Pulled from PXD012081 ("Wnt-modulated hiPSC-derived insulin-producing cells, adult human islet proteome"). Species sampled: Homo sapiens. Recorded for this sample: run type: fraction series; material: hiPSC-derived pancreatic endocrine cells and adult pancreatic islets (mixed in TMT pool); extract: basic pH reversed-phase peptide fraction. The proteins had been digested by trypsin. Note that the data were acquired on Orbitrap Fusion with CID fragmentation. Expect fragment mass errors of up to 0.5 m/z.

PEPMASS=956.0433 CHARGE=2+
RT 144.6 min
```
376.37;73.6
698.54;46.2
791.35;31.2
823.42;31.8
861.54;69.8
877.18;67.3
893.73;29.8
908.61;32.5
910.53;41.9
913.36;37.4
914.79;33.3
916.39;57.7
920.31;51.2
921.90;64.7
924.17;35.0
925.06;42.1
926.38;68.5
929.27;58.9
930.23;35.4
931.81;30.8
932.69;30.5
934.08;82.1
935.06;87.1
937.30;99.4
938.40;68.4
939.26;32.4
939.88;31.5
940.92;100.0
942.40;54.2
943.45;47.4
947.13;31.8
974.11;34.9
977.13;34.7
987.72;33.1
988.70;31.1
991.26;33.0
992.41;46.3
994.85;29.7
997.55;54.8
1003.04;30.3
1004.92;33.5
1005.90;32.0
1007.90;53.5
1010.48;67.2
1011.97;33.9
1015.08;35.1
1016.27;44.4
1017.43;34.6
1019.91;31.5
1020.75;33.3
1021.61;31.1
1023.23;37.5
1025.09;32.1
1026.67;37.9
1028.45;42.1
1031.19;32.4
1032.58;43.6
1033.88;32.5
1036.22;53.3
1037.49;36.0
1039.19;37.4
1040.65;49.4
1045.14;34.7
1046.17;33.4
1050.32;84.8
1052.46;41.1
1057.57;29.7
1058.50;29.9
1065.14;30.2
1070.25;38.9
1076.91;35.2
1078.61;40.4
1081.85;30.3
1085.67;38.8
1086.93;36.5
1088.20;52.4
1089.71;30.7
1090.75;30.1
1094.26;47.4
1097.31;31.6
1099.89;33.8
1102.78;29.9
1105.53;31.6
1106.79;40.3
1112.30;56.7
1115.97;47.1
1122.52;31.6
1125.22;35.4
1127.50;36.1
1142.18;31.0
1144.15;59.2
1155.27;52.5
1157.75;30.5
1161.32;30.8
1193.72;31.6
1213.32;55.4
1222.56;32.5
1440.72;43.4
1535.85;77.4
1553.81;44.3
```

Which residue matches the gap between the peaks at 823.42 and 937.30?
The distance between the peaks is 113.88, which fits the residue mass of asparagine (N), 114.04.

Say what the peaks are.
823.42 → y5
937.30 → y6 +N
1050.32 → y7 +I
1213.32 → y8 +Y
1440.72 → y11 +GGL
1553.81 → y12 +L
947.13 → p-H2O++
938.40 → y6 M+1

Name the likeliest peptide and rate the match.
- [TMT6plex]-QLGGLYINFNADK[TMT6plex] (99%)

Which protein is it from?
Deoxynucleotidyltransferase terminal-interacting protein 2 (DNTTIP2, Q5QJE6), residues 572 to 584.

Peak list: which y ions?
y5, y6, y7, y8, y11 and y12.